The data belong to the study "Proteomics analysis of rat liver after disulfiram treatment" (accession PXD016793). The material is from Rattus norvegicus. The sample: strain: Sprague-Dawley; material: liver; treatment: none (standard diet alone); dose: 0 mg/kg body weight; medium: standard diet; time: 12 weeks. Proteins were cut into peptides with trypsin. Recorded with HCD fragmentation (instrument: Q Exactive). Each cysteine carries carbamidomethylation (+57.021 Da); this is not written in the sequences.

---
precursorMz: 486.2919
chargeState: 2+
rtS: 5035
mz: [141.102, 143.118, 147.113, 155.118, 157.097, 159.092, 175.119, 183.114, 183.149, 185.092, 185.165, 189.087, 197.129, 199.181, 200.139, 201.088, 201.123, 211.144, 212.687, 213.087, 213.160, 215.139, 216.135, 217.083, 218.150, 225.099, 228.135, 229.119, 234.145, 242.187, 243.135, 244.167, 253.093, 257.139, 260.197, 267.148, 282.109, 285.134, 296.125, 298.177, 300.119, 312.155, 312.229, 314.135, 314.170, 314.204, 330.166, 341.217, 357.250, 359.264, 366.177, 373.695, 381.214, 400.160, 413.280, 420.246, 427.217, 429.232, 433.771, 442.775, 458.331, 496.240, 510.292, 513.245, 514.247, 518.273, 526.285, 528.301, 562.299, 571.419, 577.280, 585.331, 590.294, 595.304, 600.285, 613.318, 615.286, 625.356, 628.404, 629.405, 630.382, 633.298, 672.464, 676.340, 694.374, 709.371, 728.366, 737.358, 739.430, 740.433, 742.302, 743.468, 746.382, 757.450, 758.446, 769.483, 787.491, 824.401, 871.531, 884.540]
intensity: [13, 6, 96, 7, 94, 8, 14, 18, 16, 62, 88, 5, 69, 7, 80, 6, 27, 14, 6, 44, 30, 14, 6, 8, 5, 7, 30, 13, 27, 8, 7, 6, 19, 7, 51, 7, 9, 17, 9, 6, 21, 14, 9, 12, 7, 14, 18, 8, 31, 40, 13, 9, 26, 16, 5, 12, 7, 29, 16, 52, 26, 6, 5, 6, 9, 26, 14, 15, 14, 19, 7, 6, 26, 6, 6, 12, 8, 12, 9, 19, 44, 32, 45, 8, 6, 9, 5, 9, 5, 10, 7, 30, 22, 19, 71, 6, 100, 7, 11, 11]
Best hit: SPDTLVVLK
Certainty: confident, 99%
Modified residues: none
Formula: C44H78N10O14
Calculated mass: 970.5699 Da
Mass error: -0.7 ppm
Cleavages seen: 8 of 8
Protein: NXPE family member 4 (Nxpe4, Q5XI89)
Taxon: Rattus norvegicus
Neutral mass: 970.569 Da
Stretches of unproven order: none
Identified fragments:
- y1, 147.113
- a2, 157.097
- b2, 185.092
- y2-H2O, 242.187
- y2, 260.197
- b3-H2O, 282.109
- internal PDT-H2O, 296.125
- b3, 300.119
- internal DTL-H2O, 312.155
- internal LVV, 312.229
- internal PDT, 314.135
- internal DTL, 330.166
- y3, 359.264
- internal PDTL, 427.217
- internal DTLV, 429.232
- y8-H2O^2, 433.771
- y8^2, 442.775
- y4, 458.331
- b5-H2O, 496.240
- b5, 514.247
- internal PDTLV, 526.285
- y5, 571.419
- b6-H2O, 595.304
- b6, 613.318
- internal PDTLVV, 625.356
- y6, 672.464
- b7-H2O, 694.374
- y7-H2O, 769.483
- y7, 787.491
- y8, 884.540